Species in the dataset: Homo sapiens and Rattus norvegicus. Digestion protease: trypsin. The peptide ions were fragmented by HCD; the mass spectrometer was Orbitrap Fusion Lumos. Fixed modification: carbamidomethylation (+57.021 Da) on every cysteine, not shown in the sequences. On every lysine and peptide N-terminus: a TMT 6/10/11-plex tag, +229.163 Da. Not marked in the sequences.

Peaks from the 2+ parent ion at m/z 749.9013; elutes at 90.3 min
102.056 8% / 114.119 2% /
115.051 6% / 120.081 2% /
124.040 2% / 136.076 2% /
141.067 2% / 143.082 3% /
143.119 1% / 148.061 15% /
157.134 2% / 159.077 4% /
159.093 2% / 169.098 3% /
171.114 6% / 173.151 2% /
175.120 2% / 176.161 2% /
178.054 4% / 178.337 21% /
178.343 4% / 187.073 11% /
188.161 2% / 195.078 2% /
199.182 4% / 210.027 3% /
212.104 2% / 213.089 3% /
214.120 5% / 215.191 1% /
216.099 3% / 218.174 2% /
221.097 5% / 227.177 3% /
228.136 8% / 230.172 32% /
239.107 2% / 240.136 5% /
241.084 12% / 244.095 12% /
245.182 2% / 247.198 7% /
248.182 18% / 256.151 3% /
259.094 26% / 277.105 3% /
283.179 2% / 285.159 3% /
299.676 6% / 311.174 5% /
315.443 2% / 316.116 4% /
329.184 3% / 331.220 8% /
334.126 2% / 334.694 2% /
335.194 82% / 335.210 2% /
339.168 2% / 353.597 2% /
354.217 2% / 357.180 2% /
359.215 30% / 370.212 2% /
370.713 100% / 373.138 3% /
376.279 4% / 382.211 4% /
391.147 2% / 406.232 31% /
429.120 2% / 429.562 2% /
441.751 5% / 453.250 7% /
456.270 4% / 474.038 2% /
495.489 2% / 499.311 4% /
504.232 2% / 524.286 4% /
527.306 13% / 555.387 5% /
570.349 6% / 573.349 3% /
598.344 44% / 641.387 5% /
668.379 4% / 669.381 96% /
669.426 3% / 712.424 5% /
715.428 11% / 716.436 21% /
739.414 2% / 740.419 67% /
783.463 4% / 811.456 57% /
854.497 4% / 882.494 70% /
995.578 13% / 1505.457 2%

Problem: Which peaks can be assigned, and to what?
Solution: {"imm(E)": 102.056, "GG internal": 115.051, "AA internal": 143.082, "LG-CO internal": 143.119, "y1+": 148.061, "GE-CO internal": 159.077, "PA internal": 169.098, "LG internal": 171.114, "GE internal": 187.073, "LL-CO internal": 199.182, "AAA internal": 214.120, "LL internal": 227.177, "LGG internal": 228.136, "whole tag": 230.172, "PAA internal": 240.136, "GGE internal": 244.095, "y2-H2O+": 259.094, "y2+": 277.105, "AAAA internal": 285.159, "PAAA internal": 311.174, "y3-H2O+": 316.116, "a1+": 331.220, "y3+": 334.126, "LGGE internal": 357.180, "b1+": 359.215, "y4-H2O+": 373.138, "PAAAA internal": 382.211, "y4+": 391.147, "PAAAAA internal": 453.250, "b2+": 456.270, "a3+": 499.311, "y5+": 504.232, "b3+": 527.306, "a4+": 570.349, "b4+": 598.344, "a5+": 641.387, "b5+": 669.381, "a6+": 712.424, "b6+": 740.419, "a7+": 783.463, "b7+": 811.456, "a8+": 854.497, "b8+": 882.494, "b9+": 995.578}

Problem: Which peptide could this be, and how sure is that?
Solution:
1) EPAAAAAALLGGEE: very strong

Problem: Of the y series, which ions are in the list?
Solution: y1, y2, y3, y4 and y5.

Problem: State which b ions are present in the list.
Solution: b1, b2, b3, b4, b5, b6, b7, b8 and b9.

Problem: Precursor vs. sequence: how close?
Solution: The theoretical value, m/z 749.9012, yields a relative error of +0.2 ppm.

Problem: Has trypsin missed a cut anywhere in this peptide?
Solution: Missed sites: 0.